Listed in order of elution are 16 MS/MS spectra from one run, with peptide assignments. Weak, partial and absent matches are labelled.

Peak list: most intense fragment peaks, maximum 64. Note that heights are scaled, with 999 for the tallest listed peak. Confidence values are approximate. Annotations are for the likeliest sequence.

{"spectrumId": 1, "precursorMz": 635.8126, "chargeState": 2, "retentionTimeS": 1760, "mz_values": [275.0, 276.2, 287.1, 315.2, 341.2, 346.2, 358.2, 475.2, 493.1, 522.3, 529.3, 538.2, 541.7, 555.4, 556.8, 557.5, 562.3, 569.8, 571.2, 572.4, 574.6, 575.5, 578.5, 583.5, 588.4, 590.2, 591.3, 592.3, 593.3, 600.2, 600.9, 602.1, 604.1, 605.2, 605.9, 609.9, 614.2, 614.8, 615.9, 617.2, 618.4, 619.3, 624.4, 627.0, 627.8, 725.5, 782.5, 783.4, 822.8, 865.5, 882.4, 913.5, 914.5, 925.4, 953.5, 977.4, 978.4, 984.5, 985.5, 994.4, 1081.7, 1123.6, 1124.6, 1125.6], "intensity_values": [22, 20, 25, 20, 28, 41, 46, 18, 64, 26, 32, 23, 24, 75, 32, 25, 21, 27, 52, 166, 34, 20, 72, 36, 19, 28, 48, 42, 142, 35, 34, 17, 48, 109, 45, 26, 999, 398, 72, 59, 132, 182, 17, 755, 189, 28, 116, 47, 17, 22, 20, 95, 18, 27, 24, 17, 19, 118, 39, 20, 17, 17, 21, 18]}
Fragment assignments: 287.1: b2, 341.2: b3-NH3, 346.2: y4, 358.2: b3, 529.3: b5-NH3, 627.0: precursor-H2O++, 725.5: y7, 782.5: y8, 783.4: y8 13C, 913.5: y9, 914.5: y9 13C, 925.4: b8, 984.5: y10, 985.5: y10 13C, 1124.6: b11, 1125.6: b11 13C
Assignment: (carb)-DKAMGHIEAGAK (tentative, 55%) or DK(carb)AMGHIEAGAK (doubtful, 25%)
Same sequence; the site is what is uncertain.

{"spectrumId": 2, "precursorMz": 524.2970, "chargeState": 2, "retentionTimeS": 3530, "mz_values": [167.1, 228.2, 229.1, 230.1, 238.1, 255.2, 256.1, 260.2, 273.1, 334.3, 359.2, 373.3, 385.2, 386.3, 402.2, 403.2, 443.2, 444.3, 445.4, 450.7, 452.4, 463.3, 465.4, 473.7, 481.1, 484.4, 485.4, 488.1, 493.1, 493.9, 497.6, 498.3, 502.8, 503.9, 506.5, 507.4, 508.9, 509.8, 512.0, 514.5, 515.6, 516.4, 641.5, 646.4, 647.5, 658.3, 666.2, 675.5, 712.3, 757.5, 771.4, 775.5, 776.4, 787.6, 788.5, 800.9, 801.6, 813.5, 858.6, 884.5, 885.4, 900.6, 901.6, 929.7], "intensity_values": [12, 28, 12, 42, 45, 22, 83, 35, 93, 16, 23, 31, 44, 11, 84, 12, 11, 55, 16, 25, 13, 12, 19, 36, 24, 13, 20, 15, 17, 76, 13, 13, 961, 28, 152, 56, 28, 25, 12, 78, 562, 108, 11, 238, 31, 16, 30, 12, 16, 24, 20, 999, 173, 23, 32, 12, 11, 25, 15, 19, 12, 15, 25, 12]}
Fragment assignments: 255.2: b2-H2O, 256.1: b2-NH3, 260.2: y2, 273.1: b2, 373.3: y3, 385.2: b3-NH3, 386.3: b3-NH3 13C, 402.2: b3, 403.2: b3 13C, 444.3: y4, 445.4: y4 13C, 515.6: precursor-H2O++, 646.4: y6, 647.5: y6 13C, 757.5: y7-H2O, 771.4: b7-NH3, 775.5: y7, 776.4: y7 13C, 788.5: b7, 901.6: b8
Assignment: TK(carb)EMAAILK (tentative, 55%) or (carb)-TKEMAAILK (doubtful, 30%)
Same sequence; the site is what is uncertain.

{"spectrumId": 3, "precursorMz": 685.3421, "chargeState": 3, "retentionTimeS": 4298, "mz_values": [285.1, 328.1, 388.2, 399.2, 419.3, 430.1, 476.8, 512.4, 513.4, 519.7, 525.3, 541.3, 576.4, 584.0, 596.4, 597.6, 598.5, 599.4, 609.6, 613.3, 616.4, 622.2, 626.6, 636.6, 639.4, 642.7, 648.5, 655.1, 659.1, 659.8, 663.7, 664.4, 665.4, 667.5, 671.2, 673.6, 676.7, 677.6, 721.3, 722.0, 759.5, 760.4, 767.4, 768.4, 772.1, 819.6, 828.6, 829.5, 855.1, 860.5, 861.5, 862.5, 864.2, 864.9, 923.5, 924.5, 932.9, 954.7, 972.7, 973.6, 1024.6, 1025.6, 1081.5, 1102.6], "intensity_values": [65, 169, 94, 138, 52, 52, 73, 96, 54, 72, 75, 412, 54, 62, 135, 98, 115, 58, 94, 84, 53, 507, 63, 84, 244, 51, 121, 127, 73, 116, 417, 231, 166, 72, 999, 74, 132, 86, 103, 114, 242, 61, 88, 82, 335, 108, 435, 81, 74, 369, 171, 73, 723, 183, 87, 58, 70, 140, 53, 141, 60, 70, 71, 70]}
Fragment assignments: 328.1: b2, 388.2: y4, 399.2: b3, 419.3: b7++, 476.8: b8++, 512.4: b4, 525.3: y5, 541.3: b9++, 596.4: y6, 609.6: y11++, 613.3: b5, 622.2: y17+++, 639.4: b11-H2O++, 648.5: b11++, 759.5: y7, 760.4: y7 13C, 772.1: y14++, 819.6: y15-H2O++, 828.6: y15++, 860.5: y8, 861.5: y8 13C, 864.2: y16++, 923.5: y17-H2O++, 954.7: b17++, 973.6: y9, 1081.5: b9, 1102.6: y10
Assignment: (carb)-FHALTSHDEITYAHGALK (leaning, 80%)

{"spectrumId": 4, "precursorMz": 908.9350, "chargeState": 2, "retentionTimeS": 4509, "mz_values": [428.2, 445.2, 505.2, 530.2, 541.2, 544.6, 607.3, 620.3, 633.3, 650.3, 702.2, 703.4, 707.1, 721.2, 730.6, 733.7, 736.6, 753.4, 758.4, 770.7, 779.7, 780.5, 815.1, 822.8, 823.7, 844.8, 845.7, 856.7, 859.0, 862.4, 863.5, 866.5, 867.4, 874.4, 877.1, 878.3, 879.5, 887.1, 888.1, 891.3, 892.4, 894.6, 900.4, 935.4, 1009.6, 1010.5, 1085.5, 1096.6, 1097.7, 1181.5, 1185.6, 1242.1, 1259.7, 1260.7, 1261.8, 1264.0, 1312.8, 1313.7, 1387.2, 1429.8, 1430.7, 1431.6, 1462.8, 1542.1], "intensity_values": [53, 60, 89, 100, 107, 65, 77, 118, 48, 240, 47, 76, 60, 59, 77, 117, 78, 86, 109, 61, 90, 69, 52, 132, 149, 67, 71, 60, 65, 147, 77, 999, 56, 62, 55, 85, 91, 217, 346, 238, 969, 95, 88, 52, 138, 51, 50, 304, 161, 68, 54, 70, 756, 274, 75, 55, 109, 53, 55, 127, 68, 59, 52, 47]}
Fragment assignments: 445.2: b5, 505.2: y4, 530.2: a6, 541.2: b6-NH3, 620.3: y5, 703.4: b7-H2O, 721.2: b7, 733.7: y6, 823.7: y14++, 862.4: y7, 863.5: y7 13C, 1009.6: y8, 1010.5: y8 13C, 1096.6: y9, 1097.7: y9 13C, 1259.7: y10, 1260.7: y10 13C, 1312.8: b12, 1313.7: b12 13C, 1429.8: y12, 1430.7: y12 13C
Assignment: (cam)-GGSEGIYSFELDTEKK (tentative, 60%)

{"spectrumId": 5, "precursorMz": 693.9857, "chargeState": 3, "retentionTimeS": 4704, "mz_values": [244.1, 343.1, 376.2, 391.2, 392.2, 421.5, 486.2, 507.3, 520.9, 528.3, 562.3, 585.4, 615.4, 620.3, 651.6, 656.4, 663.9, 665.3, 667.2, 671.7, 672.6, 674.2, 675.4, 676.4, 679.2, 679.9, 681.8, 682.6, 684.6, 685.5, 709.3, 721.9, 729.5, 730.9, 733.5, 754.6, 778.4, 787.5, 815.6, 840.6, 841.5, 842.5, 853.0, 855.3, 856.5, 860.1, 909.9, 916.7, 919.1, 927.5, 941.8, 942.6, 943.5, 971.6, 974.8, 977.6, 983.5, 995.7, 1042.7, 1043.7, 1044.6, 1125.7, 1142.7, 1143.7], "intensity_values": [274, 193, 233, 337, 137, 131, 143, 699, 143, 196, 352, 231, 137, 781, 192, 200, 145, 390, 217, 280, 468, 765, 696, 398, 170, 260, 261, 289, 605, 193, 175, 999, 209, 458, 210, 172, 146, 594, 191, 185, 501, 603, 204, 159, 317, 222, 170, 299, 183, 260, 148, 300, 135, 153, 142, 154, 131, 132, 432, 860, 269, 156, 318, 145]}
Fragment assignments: 244.1: b2, 376.2: y3, 486.2: b9++, 507.3: y4, 528.3: b5, 615.4: b6, 620.3: y5, 674.2: b12++, 721.9: b13-H2O++, 729.5: b7, 730.9: b13++, 733.5: y6 or y12++, 778.4: b14-H2O++, 787.5: b14++, 842.5: b8, 853.0: b15++, 855.3: y14++, 919.1: y16++, 971.6: b9, 983.5: y17++
Assignment: (carb)-AEGARSNIEC(cam)DTLIMDNK (fairly confident, 85%)
PTMs: carbamylation on the N-terminus and carbamidomethylation on C10 | Precursor error: -0.4 ppm | Matched intensity: 38%

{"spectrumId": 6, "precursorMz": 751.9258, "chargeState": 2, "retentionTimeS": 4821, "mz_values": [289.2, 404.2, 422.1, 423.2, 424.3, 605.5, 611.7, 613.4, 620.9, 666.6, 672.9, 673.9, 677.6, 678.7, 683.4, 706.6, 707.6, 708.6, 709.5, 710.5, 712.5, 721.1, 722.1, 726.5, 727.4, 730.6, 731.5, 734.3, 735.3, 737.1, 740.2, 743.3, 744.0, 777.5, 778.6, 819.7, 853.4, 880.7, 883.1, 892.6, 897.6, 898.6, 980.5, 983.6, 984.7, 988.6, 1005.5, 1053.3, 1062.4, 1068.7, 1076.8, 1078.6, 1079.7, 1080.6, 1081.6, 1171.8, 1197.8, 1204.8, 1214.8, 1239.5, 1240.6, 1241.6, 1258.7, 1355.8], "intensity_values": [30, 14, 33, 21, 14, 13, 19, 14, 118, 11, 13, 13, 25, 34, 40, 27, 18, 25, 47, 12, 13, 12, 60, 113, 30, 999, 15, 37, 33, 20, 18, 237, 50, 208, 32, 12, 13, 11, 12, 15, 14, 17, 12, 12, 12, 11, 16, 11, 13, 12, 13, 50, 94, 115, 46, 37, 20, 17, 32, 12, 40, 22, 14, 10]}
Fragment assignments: 289.2: y2, 708.6: b6-H2O, 709.5: b6-NH3, 710.5: b6-NH3 13C, 726.5: b6, 727.4: b6 13C, 777.5: y6, 778.6: y6 13C, 1214.8: b10
Assignment: (carb)-VRKAIDFLVENR (fairly confident, 85%)
PTMs: carbamylation on the N-terminus | Precursor error: +0.4 ppm | Matched intensity: 17%

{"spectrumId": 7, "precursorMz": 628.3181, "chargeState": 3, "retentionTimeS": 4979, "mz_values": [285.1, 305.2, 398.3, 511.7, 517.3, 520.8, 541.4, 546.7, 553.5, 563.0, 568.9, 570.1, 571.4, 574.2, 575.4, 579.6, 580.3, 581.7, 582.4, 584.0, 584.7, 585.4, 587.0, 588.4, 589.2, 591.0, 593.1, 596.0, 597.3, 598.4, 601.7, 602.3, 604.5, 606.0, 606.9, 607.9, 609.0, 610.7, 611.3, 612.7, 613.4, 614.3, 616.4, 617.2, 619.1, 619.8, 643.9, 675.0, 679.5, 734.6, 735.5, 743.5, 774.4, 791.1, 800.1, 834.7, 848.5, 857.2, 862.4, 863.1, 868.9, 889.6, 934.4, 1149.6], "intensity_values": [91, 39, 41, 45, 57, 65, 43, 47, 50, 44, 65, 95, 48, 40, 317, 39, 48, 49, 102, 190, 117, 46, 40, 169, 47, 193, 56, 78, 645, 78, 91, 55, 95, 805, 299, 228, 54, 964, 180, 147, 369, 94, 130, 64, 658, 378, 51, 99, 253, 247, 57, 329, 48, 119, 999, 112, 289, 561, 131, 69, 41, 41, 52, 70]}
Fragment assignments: 285.1: b2, 398.3: b3, 575.4: y9++, 580.3: b5-NH3, 597.3: b5, 598.4: b5 13C, 643.9: y10++, 679.5: y11++, 734.6: y12-H2O++ or b6, 743.5: y12++, 774.4: y6, 791.1: y13-H2O++, 800.1: y13++, 857.2: y14++, 868.9: b14++, 889.6: y7, 1149.6: y9
Assignment: (cam)-LNLQAHPYDFIETHK (leaning, 80%)

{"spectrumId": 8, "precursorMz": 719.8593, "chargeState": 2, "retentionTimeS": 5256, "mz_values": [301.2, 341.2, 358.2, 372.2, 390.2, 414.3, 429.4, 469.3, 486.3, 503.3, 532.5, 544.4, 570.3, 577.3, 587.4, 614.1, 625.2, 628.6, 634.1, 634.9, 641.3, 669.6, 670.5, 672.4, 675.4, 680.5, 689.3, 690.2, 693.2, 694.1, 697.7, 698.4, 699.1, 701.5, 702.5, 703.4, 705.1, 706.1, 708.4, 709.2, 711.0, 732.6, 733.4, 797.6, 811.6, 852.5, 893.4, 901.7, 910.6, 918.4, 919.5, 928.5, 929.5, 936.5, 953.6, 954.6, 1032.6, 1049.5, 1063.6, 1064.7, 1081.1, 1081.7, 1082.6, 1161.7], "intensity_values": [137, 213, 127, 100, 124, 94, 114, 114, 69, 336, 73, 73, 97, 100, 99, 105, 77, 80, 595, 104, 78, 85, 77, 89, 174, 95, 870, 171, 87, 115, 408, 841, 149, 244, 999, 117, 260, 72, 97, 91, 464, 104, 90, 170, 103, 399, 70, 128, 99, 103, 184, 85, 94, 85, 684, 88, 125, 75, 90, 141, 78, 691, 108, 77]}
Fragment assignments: 341.2: b2-NH3, 358.2: b2, 372.2: y3-H2O, 390.2: y3, 469.3: b3-NH3, 503.3: y4, 532.5: y8-H2O++, 570.3: b4-NH3, 587.4: b4, 672.4: y5-NH3, 689.3: y5, 690.2: y5 13C, 711.0: precursor-H2O++, 852.5: y6, 918.4: b6-H2O, 919.5: b6-NH3, 936.5: b6, 953.6: y7, 954.6: y7 13C, 1032.6: b7-NH3, 1049.5: b7, 1063.6: y8-H2O, 1081.7: y8, 1082.6: y8 13C, 1161.7: b8-NH3
Assignment: K(carb)WQTYWLENK (leaning, 70%) or (carb)-KWQTYWLENK (doubtful, 15%)
Same sequence; the site is what is uncertain.

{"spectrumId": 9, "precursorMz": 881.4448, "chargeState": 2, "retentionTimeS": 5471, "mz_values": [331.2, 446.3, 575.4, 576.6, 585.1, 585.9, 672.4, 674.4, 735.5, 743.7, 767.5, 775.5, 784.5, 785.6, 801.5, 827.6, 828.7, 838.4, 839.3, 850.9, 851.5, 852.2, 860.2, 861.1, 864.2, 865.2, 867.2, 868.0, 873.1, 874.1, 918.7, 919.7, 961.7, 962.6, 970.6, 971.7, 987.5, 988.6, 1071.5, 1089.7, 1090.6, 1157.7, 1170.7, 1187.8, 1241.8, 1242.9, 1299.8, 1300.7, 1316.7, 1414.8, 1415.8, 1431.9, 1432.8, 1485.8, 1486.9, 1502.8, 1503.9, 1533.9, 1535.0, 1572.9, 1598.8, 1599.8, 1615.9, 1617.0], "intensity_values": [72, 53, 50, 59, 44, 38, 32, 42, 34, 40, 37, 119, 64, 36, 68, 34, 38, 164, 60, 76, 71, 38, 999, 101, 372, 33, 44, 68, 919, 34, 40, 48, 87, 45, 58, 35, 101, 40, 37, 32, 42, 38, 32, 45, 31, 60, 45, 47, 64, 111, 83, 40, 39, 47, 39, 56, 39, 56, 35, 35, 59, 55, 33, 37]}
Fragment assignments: 331.2: y3, 446.3: y4, 575.4: y5, 672.4: b5, 674.4: y6, 775.5: y7, 784.5: b6-NH3, 785.6: b6-NH3 13C, 801.5: b6, 961.7: y9, 962.6: y9 13C, 987.5: b8, 988.6: b8 13C, 1071.5: b9-NH3, 1090.6: y10, 1170.7: b10-NH3, 1187.8: b10, 1316.7: b11, 1414.8: b12-NH3, 1415.8: b12-NH3 13C, 1502.8: b13, 1503.9: b13 13C, 1598.8: b14-NH3, 1615.9: b14, 1617.0: b14 13C
Assignment: (carb)-TREELESVTVEDALK (leaning, 75%)

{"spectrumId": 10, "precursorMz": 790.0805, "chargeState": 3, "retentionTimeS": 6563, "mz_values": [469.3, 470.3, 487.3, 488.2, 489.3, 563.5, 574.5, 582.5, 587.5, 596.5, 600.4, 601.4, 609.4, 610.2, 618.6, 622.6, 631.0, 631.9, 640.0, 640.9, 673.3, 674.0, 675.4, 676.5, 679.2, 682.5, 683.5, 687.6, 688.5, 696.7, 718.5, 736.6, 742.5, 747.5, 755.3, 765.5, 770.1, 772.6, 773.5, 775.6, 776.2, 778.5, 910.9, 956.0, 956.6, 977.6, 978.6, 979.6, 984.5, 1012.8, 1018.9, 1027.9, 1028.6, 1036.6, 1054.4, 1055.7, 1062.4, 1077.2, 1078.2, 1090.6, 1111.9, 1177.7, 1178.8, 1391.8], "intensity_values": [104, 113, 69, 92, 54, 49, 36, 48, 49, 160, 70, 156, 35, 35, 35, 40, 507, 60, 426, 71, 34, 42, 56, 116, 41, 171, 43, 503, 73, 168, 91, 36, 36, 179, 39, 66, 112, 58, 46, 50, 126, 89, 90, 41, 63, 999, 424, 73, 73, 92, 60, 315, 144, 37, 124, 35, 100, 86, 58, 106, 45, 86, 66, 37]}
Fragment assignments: 596.5: b10++, 631.0: b11-H2O++, 640.0: b11++, 687.6: b12-H2O++, 696.7: b12++, 718.5: y19+++, 747.5: y7-H2O, 765.5: y7, 910.9: y16++, 956.0: b17++, 977.6: y9, 978.6: y9 13C, 1012.8: b18++, 1027.9: y18++, 1036.6: b9-H2O, 1054.4: b9, 1062.4: b19++, 1077.2: y19++, 1090.6: y10, 1177.7: y11, 1178.8: y11 13C, 1391.8: b12
Assignment: (carb)-TAVSFFRTTHSIPDSYGIVVK (leaning, 80%)

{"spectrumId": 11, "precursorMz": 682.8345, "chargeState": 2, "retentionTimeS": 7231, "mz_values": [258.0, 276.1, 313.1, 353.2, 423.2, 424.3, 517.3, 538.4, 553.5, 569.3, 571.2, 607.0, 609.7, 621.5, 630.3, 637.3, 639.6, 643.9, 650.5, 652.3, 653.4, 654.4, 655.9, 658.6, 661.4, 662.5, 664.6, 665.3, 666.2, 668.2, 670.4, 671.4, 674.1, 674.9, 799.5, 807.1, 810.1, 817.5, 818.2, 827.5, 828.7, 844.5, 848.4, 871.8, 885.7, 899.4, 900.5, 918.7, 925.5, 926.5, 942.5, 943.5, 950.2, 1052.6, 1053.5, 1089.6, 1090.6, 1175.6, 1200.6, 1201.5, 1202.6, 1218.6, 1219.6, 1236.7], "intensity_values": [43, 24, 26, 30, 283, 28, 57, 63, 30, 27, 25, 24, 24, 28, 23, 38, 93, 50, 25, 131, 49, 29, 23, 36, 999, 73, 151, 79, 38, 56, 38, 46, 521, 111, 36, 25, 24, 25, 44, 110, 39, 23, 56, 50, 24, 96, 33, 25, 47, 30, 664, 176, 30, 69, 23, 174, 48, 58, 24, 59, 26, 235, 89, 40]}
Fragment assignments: 276.1: y2, 313.1: b2, 353.2: b3-NH3, 423.2: y3, 424.3: y3 13C, 517.3: b4, 538.4: y4, 652.3: a5, 674.1: precursor-H2O++, 827.5: b6, 828.7: b6 13C, 848.4: y6, 925.5: b7-NH3, 926.5: b7-NH3 13C, 942.5: b7, 943.5: b7 13C, 1052.6: y8, 1053.5: y8 13C, 1089.6: b8, 1090.6: b8 13C, 1200.6: b9-H2O, 1201.5: b9-NH3, 1202.6: b9-NH3 13C, 1218.6: b9, 1219.6: b9 13C
Assignment: (carb)-LRGFYFDFEK (fairly confident, 85%)
PTMs: carbamylation on the N-terminus | Precursor error: -1.2 ppm | Matched intensity: 53%

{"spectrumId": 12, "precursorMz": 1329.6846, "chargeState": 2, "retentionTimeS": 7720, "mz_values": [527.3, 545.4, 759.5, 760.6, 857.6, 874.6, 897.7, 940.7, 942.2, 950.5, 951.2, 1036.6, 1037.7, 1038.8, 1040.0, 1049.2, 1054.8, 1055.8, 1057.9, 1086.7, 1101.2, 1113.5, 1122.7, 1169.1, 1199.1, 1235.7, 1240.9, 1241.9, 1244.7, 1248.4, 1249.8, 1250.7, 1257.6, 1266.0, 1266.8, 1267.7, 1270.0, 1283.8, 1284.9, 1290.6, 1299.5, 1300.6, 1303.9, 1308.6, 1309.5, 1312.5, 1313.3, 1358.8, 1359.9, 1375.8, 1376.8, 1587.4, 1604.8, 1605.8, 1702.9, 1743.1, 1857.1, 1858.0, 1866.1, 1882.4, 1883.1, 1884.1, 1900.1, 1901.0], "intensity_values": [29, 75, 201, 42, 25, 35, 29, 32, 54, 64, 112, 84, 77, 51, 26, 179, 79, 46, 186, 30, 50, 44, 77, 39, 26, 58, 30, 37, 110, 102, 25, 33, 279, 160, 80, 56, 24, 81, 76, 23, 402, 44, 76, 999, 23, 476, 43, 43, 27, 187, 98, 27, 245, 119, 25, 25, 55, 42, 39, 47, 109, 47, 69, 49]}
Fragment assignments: 527.3: y5-H2O, 545.4: y5, 759.5: y7, 760.6: y7 13C, 857.6: y8-NH3, 874.6: y8, 1036.6: b8-H2O, 1054.8: b8, 1055.8: b8 13C, 1057.9: b18++, 1086.7: y10, 1266.0: b11-H2O, 1283.8: b11, 1284.9: b11 13C, 1358.8: y12-NH3, 1359.9: y12-NH3 13C, 1375.8: y12, 1376.8: y12 13C, 1604.8: y15, 1605.8: y15 13C, 1702.9: y16-NH3, 1883.1: b16-NH3, 1884.1: b16-NH3 13C, 1900.1: b16, 1901.0: b16 13C
Assignment: (carb)-LRPFLLRDGGDC(cam)ELVDVDEGIVK (doubtful, 35%)

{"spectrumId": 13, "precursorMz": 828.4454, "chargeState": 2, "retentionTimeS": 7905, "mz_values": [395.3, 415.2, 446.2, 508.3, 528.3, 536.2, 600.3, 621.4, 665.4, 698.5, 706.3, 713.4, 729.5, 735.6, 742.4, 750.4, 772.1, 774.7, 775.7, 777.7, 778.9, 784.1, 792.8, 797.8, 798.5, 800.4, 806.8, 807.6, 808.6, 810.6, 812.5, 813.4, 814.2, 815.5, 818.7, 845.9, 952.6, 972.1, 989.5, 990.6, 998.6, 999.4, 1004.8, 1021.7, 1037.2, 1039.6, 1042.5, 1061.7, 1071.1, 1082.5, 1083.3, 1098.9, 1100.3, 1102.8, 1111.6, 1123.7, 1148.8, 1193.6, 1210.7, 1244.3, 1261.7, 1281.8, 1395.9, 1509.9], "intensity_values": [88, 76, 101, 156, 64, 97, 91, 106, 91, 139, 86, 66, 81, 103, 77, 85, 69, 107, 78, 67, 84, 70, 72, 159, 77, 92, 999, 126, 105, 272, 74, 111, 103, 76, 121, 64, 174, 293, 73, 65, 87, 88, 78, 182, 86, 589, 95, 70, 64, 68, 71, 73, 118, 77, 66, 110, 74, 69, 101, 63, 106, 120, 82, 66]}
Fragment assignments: 395.3: y3, 446.2: b4, 508.3: y4, 600.3: b5-NH3, 621.4: y5, 698.5: y12++, 750.4: y6, 952.6: y8, 1039.6: y9, 1148.8: b10, 1193.6: y10-NH3, 1210.7: y10, 1261.7: b11, 1281.8: y11, 1395.9: y12, 1509.9: b13
Assignment: FINAK(carb)SMAEIIFTK (fairly confident, 90%)
PTMs: carbamylation on K5 | Precursor error: +0.6 ppm | Matched intensity: 28%

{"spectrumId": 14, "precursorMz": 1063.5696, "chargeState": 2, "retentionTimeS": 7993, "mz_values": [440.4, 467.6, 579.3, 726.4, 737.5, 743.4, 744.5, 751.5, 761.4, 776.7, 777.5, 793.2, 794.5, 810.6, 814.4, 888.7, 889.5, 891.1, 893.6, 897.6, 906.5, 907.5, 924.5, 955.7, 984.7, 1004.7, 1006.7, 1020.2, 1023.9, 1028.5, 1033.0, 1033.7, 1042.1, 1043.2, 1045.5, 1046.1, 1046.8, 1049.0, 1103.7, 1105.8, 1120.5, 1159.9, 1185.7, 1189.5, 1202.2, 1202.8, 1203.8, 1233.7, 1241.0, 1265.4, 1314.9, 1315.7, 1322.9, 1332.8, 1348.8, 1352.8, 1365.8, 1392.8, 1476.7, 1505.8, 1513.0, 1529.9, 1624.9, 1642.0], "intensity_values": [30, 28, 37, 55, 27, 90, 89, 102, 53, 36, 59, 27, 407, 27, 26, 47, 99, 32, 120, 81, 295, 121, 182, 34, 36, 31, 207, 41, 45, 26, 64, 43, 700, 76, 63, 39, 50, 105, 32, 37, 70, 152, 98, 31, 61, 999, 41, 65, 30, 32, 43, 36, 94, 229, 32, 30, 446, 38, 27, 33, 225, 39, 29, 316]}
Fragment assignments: 737.5: y6, 743.4: b7-H2O, 761.4: b7, 777.5: y7-NH3, 794.5: y7, 893.6: y8, 906.5: b8-H2O, 924.5: b8, 984.7: y17++, 1004.7: b9-NH3, 1006.7: y9, 1103.7: b10-NH3, 1105.8: y10, 1185.7: y11-NH3, 1202.8: y11, 1203.8: y11 13C, 1233.7: b11, 1314.9: b12-H2O, 1332.8: b12, 1348.8: y12-NH3, 1365.8: y12, 1513.0: y13, 1529.9: b15-H2O, 1624.9: y14-NH3, 1642.0: y14
Assignment: GTLNVEFYPVLVGSAFK(carb)NK (fairly confident, 90%)
PTMs: carbamylation on K17 | Precursor error: +1.8 ppm | Matched intensity: 60%

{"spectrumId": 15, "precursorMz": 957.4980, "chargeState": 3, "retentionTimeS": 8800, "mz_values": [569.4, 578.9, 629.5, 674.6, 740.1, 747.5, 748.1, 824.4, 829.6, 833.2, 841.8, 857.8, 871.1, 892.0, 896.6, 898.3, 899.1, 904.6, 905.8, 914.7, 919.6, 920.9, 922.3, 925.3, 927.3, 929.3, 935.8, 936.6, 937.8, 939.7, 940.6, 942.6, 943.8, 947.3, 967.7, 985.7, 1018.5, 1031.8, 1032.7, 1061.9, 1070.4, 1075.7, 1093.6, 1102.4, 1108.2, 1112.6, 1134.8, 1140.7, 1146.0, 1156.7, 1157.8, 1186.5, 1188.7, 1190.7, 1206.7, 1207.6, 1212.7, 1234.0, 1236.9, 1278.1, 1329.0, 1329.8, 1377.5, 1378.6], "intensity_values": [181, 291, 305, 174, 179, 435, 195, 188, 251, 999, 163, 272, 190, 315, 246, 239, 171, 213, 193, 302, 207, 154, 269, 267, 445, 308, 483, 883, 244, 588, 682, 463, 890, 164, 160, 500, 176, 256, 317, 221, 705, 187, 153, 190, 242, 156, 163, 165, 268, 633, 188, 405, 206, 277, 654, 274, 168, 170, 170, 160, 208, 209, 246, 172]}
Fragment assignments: 629.5: y5, 829.6: y7, 833.2: y15++, 927.3: y17++, 1018.5: b9, 1075.7: b10, 1156.7: y10, 1157.8: y10 13C, 1188.7: b11-H2O, 1206.7: b11, 1207.6: b11 13C
Assignment: FQAGELDWAGMPLGQLPTESLPTLK(carb)K (doubtful, 35%)

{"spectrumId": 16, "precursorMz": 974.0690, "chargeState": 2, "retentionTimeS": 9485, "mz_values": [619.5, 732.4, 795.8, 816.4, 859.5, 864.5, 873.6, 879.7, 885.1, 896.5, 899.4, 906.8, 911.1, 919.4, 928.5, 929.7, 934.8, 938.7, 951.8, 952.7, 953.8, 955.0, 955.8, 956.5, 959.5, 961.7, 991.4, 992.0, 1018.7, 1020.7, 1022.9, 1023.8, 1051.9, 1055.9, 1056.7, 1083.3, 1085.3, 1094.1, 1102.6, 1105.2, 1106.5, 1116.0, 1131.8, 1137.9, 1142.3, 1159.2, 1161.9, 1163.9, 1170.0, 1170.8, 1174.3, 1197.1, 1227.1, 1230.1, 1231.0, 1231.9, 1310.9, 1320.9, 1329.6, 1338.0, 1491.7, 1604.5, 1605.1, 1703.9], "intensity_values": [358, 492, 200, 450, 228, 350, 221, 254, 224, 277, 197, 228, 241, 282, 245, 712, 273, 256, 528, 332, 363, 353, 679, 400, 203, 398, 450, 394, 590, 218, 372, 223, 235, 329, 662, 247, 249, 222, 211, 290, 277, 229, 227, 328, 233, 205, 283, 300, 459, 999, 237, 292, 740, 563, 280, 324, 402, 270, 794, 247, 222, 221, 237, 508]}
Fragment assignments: 619.5: y5, 732.4: y6, 816.4: b7, 929.7: b8, 961.7: y8, 1018.7: y9, 1131.8: y10, 1491.7: b13, 1605.1: b14, 1703.9: b15
Assignment: (carb)-QIFASLLLGQTLYIVPK (fairly confident, 90%)
PTMs: carbamylation on the N-terminus | Precursor error: -0.3 ppm | Matched intensity: 19%

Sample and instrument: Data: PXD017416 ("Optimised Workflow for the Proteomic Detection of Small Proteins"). This sample is of Bacillus subtilis subsp. subtilis str. 168 origin. The sample: strain: 168 trp+; material: cells; extract: Lys-C digest; method: LTQ Orbitrap Elite, CID. Precursors were fragmented using CID. Fragment masses are of low resolution, good to about 0.5 m/z.